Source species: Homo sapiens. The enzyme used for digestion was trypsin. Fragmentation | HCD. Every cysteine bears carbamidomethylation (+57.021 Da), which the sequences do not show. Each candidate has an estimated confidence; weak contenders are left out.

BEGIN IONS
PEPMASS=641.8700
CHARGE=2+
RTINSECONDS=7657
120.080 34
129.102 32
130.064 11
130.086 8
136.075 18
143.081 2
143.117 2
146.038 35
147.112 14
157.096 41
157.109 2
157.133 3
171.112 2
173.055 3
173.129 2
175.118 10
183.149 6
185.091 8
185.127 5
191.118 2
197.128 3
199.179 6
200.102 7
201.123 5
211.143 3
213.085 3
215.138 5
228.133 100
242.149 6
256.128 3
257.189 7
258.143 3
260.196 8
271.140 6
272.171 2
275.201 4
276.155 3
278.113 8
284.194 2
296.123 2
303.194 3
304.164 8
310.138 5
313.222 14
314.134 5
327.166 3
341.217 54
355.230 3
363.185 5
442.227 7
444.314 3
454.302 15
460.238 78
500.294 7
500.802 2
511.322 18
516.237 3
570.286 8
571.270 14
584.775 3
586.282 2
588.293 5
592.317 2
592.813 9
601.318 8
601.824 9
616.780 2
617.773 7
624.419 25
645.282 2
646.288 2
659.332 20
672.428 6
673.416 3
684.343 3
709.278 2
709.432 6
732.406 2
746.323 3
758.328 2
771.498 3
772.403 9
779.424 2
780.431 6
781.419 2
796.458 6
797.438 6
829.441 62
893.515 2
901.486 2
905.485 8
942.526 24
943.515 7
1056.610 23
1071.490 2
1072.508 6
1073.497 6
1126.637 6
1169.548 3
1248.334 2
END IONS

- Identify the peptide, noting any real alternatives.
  {"(+43.01)-LALLGLAQPSEK": "confident"}

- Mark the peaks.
  228.13 → b2
460.24 → y4
829.44 → y8
341.22 → b3
157.10 → b1
129.10 → a1
942.53 → y9
659.33 → y6
511.32 → b5
454.30 → b4
571.27 → y5-NH3
313.22 → a3
147.11 → y1
570.29 → y5-H2O
130.09 → y1-NH3
185.09 → int PS
442.23 → y4-H2O
200.10 → int AQ
242.15 → int GLA
1126.64 → y11
185.13 → int AL
588.29 → y5
363.19 → y3
314.13 → int PSE
157.13 → int AL-CO
276.16 → y2
355.23 → int ALLG
258.14 → y2-H2O
296.12 → int PSE-H2O
171.11 → int LG
143.12 → int LG-CO
284.19 → int LLG

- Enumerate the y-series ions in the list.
  y1, y2, y3, y4, y5, y6, y8, y9 and y11.

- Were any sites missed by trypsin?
  No missed sites.